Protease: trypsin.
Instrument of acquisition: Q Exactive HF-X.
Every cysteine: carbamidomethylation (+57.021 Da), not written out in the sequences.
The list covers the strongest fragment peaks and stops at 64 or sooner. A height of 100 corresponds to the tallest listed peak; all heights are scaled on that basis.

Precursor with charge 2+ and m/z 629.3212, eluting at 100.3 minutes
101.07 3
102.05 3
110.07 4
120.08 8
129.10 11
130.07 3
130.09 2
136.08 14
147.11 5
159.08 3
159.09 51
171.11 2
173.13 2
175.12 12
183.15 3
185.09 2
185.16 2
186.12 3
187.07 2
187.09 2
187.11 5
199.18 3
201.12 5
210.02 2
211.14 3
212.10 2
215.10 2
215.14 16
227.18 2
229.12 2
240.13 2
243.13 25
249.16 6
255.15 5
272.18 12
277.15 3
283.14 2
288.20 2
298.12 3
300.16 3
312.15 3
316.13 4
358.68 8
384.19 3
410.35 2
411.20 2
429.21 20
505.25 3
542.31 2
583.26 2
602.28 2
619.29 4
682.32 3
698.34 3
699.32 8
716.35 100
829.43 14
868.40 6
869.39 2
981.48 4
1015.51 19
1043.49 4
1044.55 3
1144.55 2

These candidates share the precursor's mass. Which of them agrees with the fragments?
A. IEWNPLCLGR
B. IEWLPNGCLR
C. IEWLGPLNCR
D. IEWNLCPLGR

IEWLPNGCLR, option B. b and y ions matched in the spectrum: 7 for A, 12 for B, 9 for C and 6 for D.

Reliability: very high, 99%
Peak labels: 102.05: imm E; 159.09: imm W; 175.12: y1; 183.15: int. LP-CO; 211.14: int. LP; 212.10: int. PN; 215.14: a2; 243.13: b2; 288.20: y2; 298.12: int. EW-H2O; 316.13: int. EW; 358.68: y6 2+; 411.20: b3-H2O; 429.21: b3; 505.25: y4; 542.31: b4; 602.28: y5-NH3; 619.29: y5; 699.32: y6-NH3; 716.35: y6; 829.43: y7; 1015.51: y8; 1144.55: y9